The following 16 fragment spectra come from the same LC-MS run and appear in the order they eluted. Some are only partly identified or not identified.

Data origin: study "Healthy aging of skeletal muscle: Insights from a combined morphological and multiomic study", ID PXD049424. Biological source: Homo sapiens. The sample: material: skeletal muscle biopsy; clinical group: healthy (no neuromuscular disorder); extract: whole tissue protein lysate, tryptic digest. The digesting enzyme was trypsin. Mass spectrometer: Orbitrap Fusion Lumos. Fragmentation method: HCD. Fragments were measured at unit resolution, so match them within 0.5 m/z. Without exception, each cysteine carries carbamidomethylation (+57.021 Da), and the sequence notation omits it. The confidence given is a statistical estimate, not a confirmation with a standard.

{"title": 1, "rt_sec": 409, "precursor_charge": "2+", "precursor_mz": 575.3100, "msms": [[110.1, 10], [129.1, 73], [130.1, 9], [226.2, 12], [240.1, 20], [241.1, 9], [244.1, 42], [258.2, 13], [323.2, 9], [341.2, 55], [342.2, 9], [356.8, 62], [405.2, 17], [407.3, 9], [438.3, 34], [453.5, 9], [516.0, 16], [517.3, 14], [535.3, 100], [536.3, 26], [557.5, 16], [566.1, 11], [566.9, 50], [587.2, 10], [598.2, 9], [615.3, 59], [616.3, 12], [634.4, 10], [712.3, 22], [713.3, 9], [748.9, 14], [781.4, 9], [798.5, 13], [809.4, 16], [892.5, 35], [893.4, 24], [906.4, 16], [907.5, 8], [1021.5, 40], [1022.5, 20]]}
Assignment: KEEEVPPPPK
Estimated probability: 0.99
Alternatives: n/a
PTMs: none | Precursor error: -2.0 ppm | Source protein: Titin (TTN, Q8WZ42)
Matched peaks:
| m/z | ion |
|---|---|
| 129.1 | y1-H2O |
| 226.2 | y2-H2O |
| 240.1 | b2-H2O |
| 244.1 | y2 |
| 258.2 | b2 |
| 323.2 | y3-H2O |
| 341.2 | y3 |
| 356.8 | b6²⁺ |
| 405.2 | b7²⁺ |
| 438.3 | y4 |
| 535.3 | y5 |
| 536.3 | y5 iso1 |
| 566.1 | precursor-H2O²⁺ |
| 598.2 | b5-NH3 |
| 615.3 | b5 |
| 616.3 | b5 iso1 |
| 634.4 | y6 |
| 712.3 | b6 |
| 713.3 | b6 iso1 |
| 781.4 | a7 |
| 809.4 | b7 |
| 892.5 | y8 |
| 893.4 | y8 iso1 |
| 906.4 | b8 |
| 907.5 | b8 iso1 |
| 1021.5 | y9 |
| 1022.5 | y9 iso1 |

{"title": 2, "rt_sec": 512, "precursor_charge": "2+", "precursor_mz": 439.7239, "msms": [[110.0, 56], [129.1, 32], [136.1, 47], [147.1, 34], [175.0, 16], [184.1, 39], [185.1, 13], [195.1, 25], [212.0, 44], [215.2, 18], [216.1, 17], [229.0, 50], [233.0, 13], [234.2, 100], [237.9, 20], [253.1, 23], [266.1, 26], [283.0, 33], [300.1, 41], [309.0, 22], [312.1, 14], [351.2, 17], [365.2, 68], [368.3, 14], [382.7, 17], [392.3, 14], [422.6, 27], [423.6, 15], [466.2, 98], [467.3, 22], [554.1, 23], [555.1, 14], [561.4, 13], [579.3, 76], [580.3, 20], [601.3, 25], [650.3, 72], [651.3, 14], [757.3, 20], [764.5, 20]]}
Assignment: NNALTMSK
Estimated probability: 0.99
Alternatives: n/a
PTMs: none | Precursor error: +0.6 ppm | Source protein: Nebulin (NEB, P20929)
Matched peaks:
| m/z | ion |
|---|---|
| 129.1 | y1-H2O |
| 147.1 | y1 |
| 212.0 | b2-NH3 |
| 229.0 | b2 |
| 234.2 | y2 |
| 283.0 | b3-NH3 |
| 300.1 | b3 |
| 365.2 | y3 |
| 382.7 | y7²⁺ |
| 466.2 | y4 |
| 467.3 | y4 iso1 |
| 561.4 | y5-H2O |
| 579.3 | y5 |
| 580.3 | y5 iso1 |
| 650.3 | y6 |
| 651.3 | y6 iso1 |
| 764.5 | y7 |

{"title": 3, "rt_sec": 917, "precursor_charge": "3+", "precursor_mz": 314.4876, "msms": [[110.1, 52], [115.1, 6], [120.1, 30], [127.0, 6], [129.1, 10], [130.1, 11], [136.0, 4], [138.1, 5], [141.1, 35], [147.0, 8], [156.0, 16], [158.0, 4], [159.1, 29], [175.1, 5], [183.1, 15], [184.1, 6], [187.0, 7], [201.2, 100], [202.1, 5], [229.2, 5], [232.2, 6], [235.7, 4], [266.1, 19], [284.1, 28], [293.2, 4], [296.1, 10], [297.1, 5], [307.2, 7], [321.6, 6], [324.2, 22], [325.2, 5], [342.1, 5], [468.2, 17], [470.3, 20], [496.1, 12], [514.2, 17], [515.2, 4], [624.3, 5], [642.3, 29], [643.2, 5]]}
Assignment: ADLGDWHK
Estimated probability: 0.99
Alternatives: n/a
PTMs: none | Precursor error: +0.7 ppm | Source protein: Titin (TTN, Q8WZ42)
Matched peaks:
| m/z | ion |
|---|---|
| 110.1 | H immonium |
| 129.1 | y1-H2O |
| 130.1 | y1-NH3 |
| 147.0 | y1 |
| 159.1 | W immonium |
| 187.0 | b2 |
| 235.7 | y3²⁺ |
| 266.1 | y2-H2O |
| 284.1 | y2 |
| 293.2 | y4²⁺ |
| 321.6 | y5²⁺ |
| 470.3 | y3 |
| 624.3 | y5-H2O |
| 642.3 | y5 |
| 643.2 | y5 iso1 |

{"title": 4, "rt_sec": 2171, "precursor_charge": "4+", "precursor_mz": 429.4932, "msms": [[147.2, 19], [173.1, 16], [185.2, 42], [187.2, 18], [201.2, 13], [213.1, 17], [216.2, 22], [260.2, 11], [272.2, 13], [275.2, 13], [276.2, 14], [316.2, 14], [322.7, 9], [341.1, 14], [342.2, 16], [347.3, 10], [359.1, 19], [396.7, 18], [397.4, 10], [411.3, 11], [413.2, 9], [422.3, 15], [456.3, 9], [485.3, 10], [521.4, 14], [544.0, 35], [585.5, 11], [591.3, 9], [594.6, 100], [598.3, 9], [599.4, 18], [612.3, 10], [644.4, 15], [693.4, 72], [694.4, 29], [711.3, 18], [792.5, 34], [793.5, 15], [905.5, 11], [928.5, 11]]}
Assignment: ATNHSTVVLVGDVFKK
Estimated probability: 0.99
Alternatives: n/a
PTMs: none | Precursor error: +1.4 ppm | Source protein: Myomesin-1 (MYOM1, P52179)
Matched peaks:
| m/z | ion |
|---|---|
| 147.2 | y1 |
| 173.1 | b2 |
| 275.2 | y2 |
| 347.3 | y6²⁺ or b7-H2O²⁺ |
| 422.3 | y3 |
| 521.4 | y4 |
| 598.3 | b12²⁺ |
| 612.3 | b6 |
| 693.4 | y6 |
| 711.3 | b7 |
| 792.5 | y7 |
| 793.5 | y7 iso1 |
| 905.5 | y8 |

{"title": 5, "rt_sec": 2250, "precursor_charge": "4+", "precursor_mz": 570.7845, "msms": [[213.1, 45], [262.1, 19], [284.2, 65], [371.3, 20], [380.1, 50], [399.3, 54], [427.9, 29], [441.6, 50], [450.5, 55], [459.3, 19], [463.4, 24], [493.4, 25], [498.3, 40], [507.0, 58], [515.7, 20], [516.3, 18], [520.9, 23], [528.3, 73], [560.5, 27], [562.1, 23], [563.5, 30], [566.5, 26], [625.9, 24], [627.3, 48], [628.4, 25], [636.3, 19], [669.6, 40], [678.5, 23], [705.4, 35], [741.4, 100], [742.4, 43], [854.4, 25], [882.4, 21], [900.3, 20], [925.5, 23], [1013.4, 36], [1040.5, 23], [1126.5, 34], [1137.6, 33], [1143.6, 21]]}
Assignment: QSYHHYTLLPDALNVEHSR
Estimated probability: 0.99
Alternatives: n/a
PTMs: none | Precursor error: +0.2 ppm | Source protein: Nebulin (NEB, P20929)
Matched peaks:
| m/z | ion |
|---|---|
| 262.1 | y2 |
| 371.3 | y6²⁺ |
| 380.1 | y10³⁺ |
| 399.3 | y3 |
| 427.9 | y7²⁺ |
| 459.3 | b7²⁺ |
| 463.4 | y8²⁺ |
| 498.3 | b4-H2O |
| 515.7 | b8²⁺ |
| 516.3 | b4 |
| 520.9 | y9²⁺ |
| 528.3 | y4 |
| 560.5 | y10-H2O²⁺ |
| 563.5 | b9-H2O²⁺ |
| 566.5 | precursor-H2O⁴⁺ |
| 625.9 | y11²⁺ |
| 627.3 | y5 |
| 628.4 | y5 iso1 |
| 636.3 | b5-NH3 |
| 669.6 | b11-H2O²⁺ |
| 678.5 | b11²⁺ |
| 741.4 | y6 |
| 742.4 | y6 iso1 |
| 854.4 | y7 |
| 900.3 | b7-NH3 |
| 925.5 | y8 |
| 1013.4 | b8-NH3 |
| 1040.5 | y9 |
| 1137.6 | y10 |
| 1143.6 | b9 |

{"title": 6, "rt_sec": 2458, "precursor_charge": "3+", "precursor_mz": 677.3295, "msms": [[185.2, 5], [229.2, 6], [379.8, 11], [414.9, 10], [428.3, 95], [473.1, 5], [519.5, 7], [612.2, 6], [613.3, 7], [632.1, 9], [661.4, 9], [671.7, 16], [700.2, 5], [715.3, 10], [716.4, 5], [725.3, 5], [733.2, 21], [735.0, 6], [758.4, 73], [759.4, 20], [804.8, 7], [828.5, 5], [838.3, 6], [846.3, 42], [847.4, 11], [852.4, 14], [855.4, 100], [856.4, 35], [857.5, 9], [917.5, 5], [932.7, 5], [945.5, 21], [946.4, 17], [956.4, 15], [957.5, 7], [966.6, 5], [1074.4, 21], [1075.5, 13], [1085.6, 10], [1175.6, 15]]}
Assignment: KDSDWTLVETPPGEEQAK
Estimated probability: 0.90
Alternatives: n/a
PTMs: none | Precursor error: +1.3 ppm
Matched peaks:
| m/z | ion |
|---|---|
| 379.8 | y7²⁺ |
| 428.3 | y8²⁺ |
| 473.1 | b8²⁺ |
| 661.4 | y6 |
| 671.7 | precursor-H2O³⁺ |
| 715.3 | b6-H2O |
| 716.4 | b6-H2O iso1 |
| 733.2 | b6 |
| 758.4 | y7 |
| 759.4 | y7 iso1 |
| 828.5 | b7-H2O |
| 838.3 | y8-NH3 |
| 846.3 | b7 |
| 847.4 | b7 iso1 |
| 855.4 | y8 |
| 856.4 | y8 iso1 |
| 917.5 | a8 |
| 945.5 | b8 |
| 956.4 | y9 |
| 957.5 | y9 iso1 |
| 1074.4 | b9 |
| 1075.5 | b9 iso1 |
| 1085.6 | y10 |
| 1175.6 | b10 |

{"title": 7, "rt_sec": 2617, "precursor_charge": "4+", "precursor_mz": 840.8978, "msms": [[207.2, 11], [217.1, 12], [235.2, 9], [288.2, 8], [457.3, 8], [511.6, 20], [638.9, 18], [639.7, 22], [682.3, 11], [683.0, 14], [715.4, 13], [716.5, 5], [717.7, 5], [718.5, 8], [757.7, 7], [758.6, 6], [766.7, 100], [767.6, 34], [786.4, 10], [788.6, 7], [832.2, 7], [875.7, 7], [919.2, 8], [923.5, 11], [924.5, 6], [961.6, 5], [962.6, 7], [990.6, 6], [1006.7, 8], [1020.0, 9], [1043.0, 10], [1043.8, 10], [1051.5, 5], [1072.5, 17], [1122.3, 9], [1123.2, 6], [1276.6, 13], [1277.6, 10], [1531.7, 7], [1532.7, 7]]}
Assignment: FSASSTLSSHITMSSSAFPASPKQHAGSNPGQR
Estimated probability: 0.90
Alternatives: n/a
PTMs: none | Precursor error: -9.9 ppm | Source protein: Myotilin (MYOT, Q9UBF9)
Matched peaks:
| m/z | ion |
|---|---|
| 207.2 | a2 |
| 217.1 | b2-H2O |
| 235.2 | b2 |
| 288.2 | b3-H2O |
| 457.3 | y4 |
| 638.9 | y12²⁺ |
| 682.3 | y13²⁺ |
| 715.4 | y7 |
| 716.5 | y7 iso1 |
| 766.7 | y15²⁺ |
| 786.4 | y8 |
| 875.7 | y17²⁺ |
| 919.2 | y18²⁺ |
| 923.5 | y9 |
| 924.5 | y9 iso1 |
| 961.6 | y28³⁺ |
| 962.6 | y19²⁺ |
| 1043.0 | b21²⁺ or y31³⁺ |
| 1051.5 | y10 |
| 1122.3 | y22²⁺ |
| 1276.6 | y12 |
| 1277.6 | y12 iso1 |
| 1531.7 | y15 |
| 1532.7 | y15 iso1 |

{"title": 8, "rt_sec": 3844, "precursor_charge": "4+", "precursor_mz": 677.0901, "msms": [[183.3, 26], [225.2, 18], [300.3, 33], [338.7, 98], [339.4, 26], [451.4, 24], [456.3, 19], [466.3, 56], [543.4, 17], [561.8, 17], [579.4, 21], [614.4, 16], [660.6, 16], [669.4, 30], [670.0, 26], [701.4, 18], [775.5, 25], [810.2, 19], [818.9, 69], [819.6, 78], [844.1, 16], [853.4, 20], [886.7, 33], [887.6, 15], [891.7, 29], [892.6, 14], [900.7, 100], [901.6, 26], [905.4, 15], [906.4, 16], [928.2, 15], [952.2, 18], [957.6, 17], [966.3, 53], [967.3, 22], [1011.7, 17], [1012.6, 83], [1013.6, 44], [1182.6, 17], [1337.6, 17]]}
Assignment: HSLLSGEEKENLPSDYMVPIFSGR
Estimated probability: 0.90
Alternatives: n/a
PTMs: none | Precursor error: +5.4 ppm | Source protein: Myomesin-1 (MYOM1, P52179)
Matched peaks:
| m/z | ion |
|---|---|
| 225.2 | b2 |
| 338.7 | y6²⁺ |
| 451.4 | b4 |
| 466.3 | y4 |
| 579.4 | y5 |
| 660.6 | b12-H2O²⁺ |
| 669.4 | b12²⁺ |
| 775.5 | y7 |
| 810.2 | b15-H2O²⁺ |
| 818.9 | b15²⁺ |
| 853.4 | b8 |
| 891.7 | b16-H2O²⁺ |
| 900.7 | b16²⁺ |
| 906.4 | y8 |
| 966.3 | b17²⁺ |
| 1337.6 | b12 |

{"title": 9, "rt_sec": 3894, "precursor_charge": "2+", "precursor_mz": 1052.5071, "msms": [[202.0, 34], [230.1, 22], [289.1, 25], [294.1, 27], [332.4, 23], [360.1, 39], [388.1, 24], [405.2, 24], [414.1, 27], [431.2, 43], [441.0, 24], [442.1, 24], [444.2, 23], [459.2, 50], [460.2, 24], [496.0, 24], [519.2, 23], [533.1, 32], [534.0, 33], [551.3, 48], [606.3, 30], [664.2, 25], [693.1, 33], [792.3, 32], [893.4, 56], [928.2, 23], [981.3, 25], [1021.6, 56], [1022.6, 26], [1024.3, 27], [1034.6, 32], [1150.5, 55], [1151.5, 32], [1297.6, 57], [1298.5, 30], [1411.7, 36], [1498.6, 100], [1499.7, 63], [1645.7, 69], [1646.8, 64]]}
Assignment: ASSNVFSNFEQTQIQEFK
Estimated probability: 0.99
Alternatives: n/a
PTMs: none | Precursor error: +4.2 ppm | Source protein: Myosin light chain 5 (MYL5, Q02045)
Matched peaks:
| m/z | ion |
|---|---|
| 294.1 | y2 |
| 360.1 | b4 |
| 405.2 | y3-H2O |
| 459.2 | b5 |
| 551.3 | y4 |
| 606.3 | b6 |
| 664.2 | y5 |
| 792.3 | y6 |
| 893.4 | y7 |
| 1021.6 | y8 |
| 1022.6 | y8 iso1 |
| 1150.5 | y9 |
| 1151.5 | y9 iso1 |
| 1297.6 | y10 |
| 1298.5 | y10 iso1 |
| 1411.7 | y11 |
| 1498.6 | y12 |
| 1499.7 | y12 iso1 |
| 1645.7 | y13 |
| 1646.8 | y13 iso1 |

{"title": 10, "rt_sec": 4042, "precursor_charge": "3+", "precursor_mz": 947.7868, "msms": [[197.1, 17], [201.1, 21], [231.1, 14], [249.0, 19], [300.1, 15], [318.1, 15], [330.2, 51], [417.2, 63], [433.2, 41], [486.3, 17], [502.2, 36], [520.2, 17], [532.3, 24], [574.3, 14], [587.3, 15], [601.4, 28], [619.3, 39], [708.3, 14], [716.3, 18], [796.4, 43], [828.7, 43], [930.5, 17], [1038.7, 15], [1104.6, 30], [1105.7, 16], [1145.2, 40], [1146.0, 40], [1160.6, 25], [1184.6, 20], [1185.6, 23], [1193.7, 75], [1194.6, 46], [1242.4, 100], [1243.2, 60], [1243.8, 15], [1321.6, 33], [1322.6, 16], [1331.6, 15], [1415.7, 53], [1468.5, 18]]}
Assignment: ISGTPPPVVTWTHFGCPMEESENLR
Estimated probability: 0.90
Alternatives: n/a
PTMs: only the fixed ones | Precursor error: +4.4 ppm | Source protein: Striated muscle preferentially expressed protein kinase (SPEG, Q15772)
Matched peaks:
| m/z | ion |
|---|---|
| 201.1 | b2 |
| 601.4 | y5-NH3 |
| 619.3 | b12²⁺ |
| 796.4 | y20³⁺ |
| 828.7 | y21³⁺ |
| 1104.6 | y9 |
| 1105.7 | y9 iso1 |
| 1145.2 | y19²⁺ |
| 1184.6 | y20-H2O²⁺ |
| 1193.7 | y20²⁺ |
| 1242.4 | y21²⁺ |
| 1321.6 | y11 |
| 1322.6 | y11 iso1 |
| 1468.5 | y12 |

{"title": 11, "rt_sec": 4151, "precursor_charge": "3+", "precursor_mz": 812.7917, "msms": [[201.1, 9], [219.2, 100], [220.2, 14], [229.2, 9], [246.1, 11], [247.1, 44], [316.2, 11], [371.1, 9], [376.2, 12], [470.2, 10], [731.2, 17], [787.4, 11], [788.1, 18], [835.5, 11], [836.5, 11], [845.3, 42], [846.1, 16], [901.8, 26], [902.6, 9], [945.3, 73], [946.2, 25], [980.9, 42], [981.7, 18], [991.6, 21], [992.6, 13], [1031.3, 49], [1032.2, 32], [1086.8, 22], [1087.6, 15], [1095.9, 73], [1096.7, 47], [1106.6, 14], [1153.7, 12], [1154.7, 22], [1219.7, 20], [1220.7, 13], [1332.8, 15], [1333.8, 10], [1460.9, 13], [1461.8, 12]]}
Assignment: FVETASIDIQIIDRPGPPQIVK
Estimated probability: 0.99
Alternatives: n/a
PTMs: none | Precursor error: +4.5 ppm | Source protein: Myosin-binding protein C, slow-type (MYBPC1, Q00872)
Matched peaks:
| m/z | ion |
|---|---|
| 219.2 | a2 |
| 229.2 | b2-H2O or y2-NH3 |
| 246.1 | y2 |
| 247.1 | b2 |
| 376.2 | b3 |
| 470.2 | y4-NH3 |
| 731.2 | y13²⁺ |
| 787.4 | y14²⁺ |
| 835.5 | y8 |
| 845.3 | y15²⁺ |
| 901.8 | y16²⁺ |
| 945.3 | y17²⁺ |
| 980.9 | y18²⁺ |
| 991.6 | y9 |
| 992.6 | y9 iso1 |
| 1031.3 | y19²⁺ |
| 1095.9 | y20²⁺ or b20²⁺ |
| 1106.6 | y10 |
| 1219.7 | y11 |
| 1220.7 | y11 iso1 |
| 1332.8 | y12 |
| 1333.8 | y12 iso1 |
| 1460.9 | y13 |
| 1461.8 | y13 iso1 |

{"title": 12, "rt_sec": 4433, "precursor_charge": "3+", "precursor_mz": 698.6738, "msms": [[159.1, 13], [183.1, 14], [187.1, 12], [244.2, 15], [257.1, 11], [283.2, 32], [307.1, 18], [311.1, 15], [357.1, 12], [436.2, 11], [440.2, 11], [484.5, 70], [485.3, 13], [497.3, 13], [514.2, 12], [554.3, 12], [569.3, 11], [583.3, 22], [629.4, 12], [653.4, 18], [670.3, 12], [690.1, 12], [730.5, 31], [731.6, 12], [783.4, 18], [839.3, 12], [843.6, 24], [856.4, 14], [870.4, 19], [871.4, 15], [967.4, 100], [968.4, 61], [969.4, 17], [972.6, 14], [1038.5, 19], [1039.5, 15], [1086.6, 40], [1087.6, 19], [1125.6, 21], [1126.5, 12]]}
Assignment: AANWAGVGELSAPSSLFECK
Estimated probability: 0.99
Alternatives: n/a
PTMs: only the fixed ones | Precursor error: +5.1 ppm | Source protein: Myomesin-3 (MYOM3, Q5VTT5)
Matched peaks:
| m/z | ion |
|---|---|
| 159.1 | W immonium |
| 257.1 | b3 |
| 307.1 | y2 |
| 436.2 | y3 |
| 484.5 | y8²⁺ |
| 497.3 | b5-NH3 |
| 514.2 | b5 |
| 554.3 | b6-NH3 or y10-H2O²⁺ |
| 583.3 | y4 |
| 653.4 | b7-NH3 |
| 670.3 | b7 |
| 783.4 | y6 |
| 839.3 | b9-NH3 |
| 856.4 | b9 |
| 870.4 | y7 |
| 967.4 | y8 |
| 968.4 | y8 iso1 |
| 1038.5 | y9 |
| 1039.5 | y9 iso1 |
| 1125.6 | y10 |
| 1126.5 | y10 iso1 |

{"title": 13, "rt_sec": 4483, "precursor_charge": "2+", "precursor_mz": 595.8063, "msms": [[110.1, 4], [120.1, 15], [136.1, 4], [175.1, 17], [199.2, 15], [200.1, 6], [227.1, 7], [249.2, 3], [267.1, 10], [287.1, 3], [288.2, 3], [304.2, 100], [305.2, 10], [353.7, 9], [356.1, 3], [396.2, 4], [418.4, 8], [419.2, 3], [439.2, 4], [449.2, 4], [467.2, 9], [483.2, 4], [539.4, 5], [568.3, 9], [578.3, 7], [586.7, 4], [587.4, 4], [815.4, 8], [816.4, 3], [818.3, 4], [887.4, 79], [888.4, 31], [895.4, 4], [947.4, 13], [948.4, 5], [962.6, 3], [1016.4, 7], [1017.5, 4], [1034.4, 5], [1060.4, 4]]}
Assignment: none found

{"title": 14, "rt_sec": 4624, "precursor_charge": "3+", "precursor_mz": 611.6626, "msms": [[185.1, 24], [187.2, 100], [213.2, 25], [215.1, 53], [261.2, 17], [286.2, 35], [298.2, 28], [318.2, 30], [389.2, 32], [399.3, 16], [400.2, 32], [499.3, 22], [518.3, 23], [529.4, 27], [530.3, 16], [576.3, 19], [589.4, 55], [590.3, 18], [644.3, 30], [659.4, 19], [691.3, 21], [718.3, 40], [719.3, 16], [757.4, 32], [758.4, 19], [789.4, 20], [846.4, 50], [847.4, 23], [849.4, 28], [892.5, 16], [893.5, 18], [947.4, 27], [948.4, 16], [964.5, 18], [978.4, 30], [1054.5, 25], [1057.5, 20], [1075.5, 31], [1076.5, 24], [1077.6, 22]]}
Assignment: TLALLFVGATGAEAEAGGGK
Estimated probability: 0.99
Alternatives: n/a
PTMs: none | Precursor error: -1.1 ppm | Source protein: Myosin-1 (MYH1, P12882)
Matched peaks:
| m/z | ion |
|---|---|
| 187.2 | a2 |
| 215.1 | b2 |
| 261.2 | y3 |
| 286.2 | b3 |
| 318.2 | y4 |
| 389.2 | y5 |
| 399.3 | b4 |
| 518.3 | y6 |
| 529.4 | y13-H2O²⁺ |
| 589.4 | y7 |
| 590.3 | y7 iso1 |
| 659.4 | b6 |
| 718.3 | y8 |
| 719.3 | y8 iso1 |
| 789.4 | y9 |
| 846.4 | y10 |
| 847.4 | y10 iso1 |
| 947.4 | y11 |
| 948.4 | y11 iso1 |
| 1057.5 | y13-H2O |
| 1075.5 | y13 |
| 1076.5 | y13 iso1 |

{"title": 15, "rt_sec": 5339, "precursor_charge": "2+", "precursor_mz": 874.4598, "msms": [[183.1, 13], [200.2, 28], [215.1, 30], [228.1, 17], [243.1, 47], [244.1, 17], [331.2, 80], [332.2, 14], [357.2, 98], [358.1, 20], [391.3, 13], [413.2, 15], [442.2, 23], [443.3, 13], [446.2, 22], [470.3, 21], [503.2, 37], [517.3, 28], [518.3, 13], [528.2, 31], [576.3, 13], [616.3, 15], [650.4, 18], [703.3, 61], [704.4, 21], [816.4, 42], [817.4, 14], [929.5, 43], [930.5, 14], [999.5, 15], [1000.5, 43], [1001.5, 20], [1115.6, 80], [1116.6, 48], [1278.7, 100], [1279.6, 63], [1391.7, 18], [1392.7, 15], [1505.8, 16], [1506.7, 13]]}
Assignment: LENLYDALISVADPSK
Estimated probability: 0.99
Alternatives: n/a
PTMs: none | Precursor error: +0.6 ppm | Source protein: Dehydrogenase/reductase SDR family member 7C (DHRS7C, A6NNS2)
Matched peaks:
| m/z | ion |
|---|---|
| 215.1 | a2 |
| 243.1 | b2 |
| 331.2 | y3 |
| 357.2 | b3 |
| 358.1 | b3 iso1 |
| 442.2 | a4 |
| 446.2 | y4 |
| 470.3 | b4 |
| 517.3 | y5 |
| 616.3 | y6 or b5-NH3 |
| 703.3 | y7 |
| 704.4 | y7 iso1 |
| 816.4 | y8 |
| 817.4 | y8 iso1 |
| 929.5 | y9 |
| 930.5 | y9 iso1 |
| 1000.5 | y10 |
| 1001.5 | y10 iso1 |
| 1115.6 | y11 |
| 1116.6 | y11 iso1 |
| 1278.7 | y12 |
| 1279.6 | y12 iso1 |
| 1391.7 | y13 |
| 1392.7 | y13 iso1 |
| 1505.8 | y14 |
| 1506.7 | y14 iso1 |

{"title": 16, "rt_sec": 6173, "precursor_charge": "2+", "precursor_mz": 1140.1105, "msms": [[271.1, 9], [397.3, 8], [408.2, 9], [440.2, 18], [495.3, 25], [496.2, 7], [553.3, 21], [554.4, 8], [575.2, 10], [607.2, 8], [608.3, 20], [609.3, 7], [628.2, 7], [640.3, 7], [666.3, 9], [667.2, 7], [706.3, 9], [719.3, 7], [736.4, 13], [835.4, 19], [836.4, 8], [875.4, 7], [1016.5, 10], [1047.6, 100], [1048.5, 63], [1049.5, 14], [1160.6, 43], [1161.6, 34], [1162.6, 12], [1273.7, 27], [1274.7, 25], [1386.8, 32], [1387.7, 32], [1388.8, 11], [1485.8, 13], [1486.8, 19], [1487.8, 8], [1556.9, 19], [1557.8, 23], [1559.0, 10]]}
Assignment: MSFSNGVAVLIIPDVQISFGGK
Estimated probability: 0.99
Alternatives: n/a
PTMs: none | Precursor error: +1.5 ppm | Source protein: Titin (TTN, Q8WZ42)
Matched peaks:
| m/z | ion |
|---|---|
| 408.2 | y4 |
| 495.3 | y5 |
| 496.2 | y5 iso1 |
| 607.2 | b6-NH3 |
| 608.3 | y6 |
| 609.3 | y6 iso1 |
| 628.2 | y12-H2O²⁺ |
| 706.3 | b7-NH3 |
| 719.3 | y7-NH3 |
| 736.4 | y7 |
| 835.4 | y8 |
| 836.4 | y8 iso1 |
| 875.4 | b9-H2O |
| 1047.6 | y10 |
| 1048.5 | y10 iso1 |
| 1160.6 | y11 |
| 1161.6 | y11 iso1 |
| 1273.7 | y12 |
| 1274.7 | y12 iso1 |
| 1386.8 | y13 |
| 1387.7 | y13 iso1 |
| 1485.8 | y14 |
| 1556.9 | y15 |
| 1557.8 | y15 iso1 |